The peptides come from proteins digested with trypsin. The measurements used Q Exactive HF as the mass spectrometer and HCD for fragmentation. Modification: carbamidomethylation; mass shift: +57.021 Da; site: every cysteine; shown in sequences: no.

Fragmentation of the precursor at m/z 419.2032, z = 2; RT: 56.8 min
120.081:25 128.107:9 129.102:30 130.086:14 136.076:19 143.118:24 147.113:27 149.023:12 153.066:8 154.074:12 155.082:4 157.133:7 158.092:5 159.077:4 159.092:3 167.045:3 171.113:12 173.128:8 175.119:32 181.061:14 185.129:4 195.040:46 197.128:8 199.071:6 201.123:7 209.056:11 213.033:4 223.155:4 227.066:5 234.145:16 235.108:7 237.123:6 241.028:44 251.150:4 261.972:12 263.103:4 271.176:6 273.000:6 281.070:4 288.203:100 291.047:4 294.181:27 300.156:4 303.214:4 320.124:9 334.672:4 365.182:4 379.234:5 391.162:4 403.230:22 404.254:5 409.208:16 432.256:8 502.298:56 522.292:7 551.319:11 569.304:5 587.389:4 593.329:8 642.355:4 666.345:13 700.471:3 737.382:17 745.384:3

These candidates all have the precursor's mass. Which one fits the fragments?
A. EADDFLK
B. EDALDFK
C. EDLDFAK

Pick B, EDALDFK. Match counts for b and y ions: 2 for A, 5 for B and 2 for C.

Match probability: 0.99
Annotated peaks: 147.113 is y(1), 294.181 is y(2), 409.208 is y(3), 522.292 is y(4), 593.329 is y(5), 129.102 is y(1)-18, 130.086 is y(1)-17, 227.066 is b(2)-18, 120.081 is F immonium